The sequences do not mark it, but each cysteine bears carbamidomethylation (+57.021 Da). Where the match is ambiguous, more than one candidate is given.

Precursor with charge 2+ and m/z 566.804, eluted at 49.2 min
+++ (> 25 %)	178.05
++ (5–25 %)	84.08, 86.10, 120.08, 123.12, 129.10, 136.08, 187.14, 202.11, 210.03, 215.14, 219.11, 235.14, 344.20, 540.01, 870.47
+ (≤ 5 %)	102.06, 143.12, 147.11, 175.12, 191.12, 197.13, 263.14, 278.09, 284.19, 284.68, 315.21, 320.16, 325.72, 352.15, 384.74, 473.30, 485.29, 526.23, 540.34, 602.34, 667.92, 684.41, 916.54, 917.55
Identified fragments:
- immonium Y, 136.08
- a2, 235.14
- y8, 870.47
- immonium L/I, 86.10
- y6, 684.41
- y1, 175.12
- b2, 263.14
- b3, 320.16
- immonium E, 102.06
Top hit: YVGEGPEILR 0.55
Precursor neutral mass: 1131.593 Da

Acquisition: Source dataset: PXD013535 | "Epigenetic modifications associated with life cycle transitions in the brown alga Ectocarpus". The sample under study is from Ectocarpus siliculosus. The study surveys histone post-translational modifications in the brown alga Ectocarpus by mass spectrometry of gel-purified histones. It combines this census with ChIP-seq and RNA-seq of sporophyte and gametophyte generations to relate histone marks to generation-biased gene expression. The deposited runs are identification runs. Experimental condition: strain: Ec32; material: histones from isolated nuclei; extract: acid-extracted histones, SDS-PAGE gel band, protease digest. For digestion, trypsin was used. Instrument = Q Exactive HF-X; fragmentation = HCD.